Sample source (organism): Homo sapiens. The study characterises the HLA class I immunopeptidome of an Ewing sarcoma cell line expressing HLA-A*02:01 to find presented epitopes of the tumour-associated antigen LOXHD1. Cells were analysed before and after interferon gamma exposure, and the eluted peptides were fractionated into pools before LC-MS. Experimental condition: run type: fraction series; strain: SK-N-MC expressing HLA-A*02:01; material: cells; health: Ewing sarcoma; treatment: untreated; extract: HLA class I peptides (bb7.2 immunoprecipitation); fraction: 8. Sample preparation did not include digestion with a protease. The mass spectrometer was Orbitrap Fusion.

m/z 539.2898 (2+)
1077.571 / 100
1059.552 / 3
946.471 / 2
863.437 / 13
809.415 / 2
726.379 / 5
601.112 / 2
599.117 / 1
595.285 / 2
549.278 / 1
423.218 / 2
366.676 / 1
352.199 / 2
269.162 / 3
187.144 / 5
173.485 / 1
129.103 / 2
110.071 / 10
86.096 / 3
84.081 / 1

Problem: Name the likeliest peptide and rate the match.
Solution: TIHSQLEHL
ID confidence: 99%
Could also be: -

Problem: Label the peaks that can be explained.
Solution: {"86.096": "Imm-L/I", "110.071": "Imm-H", "187.144": "a2", "269.162": "y2", "352.199": "b3", "423.218": "y7-H2O++", "549.278": "b5-H2O", "726.379": "y6", "809.415": "b7", "863.437": "y7", "946.471": "b8", "1077.571": "precursor"}

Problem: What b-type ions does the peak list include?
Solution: b3, b7 and b8.

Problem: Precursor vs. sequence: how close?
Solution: The m/z calculates to 539.2880, so the error is +3.3 ppm.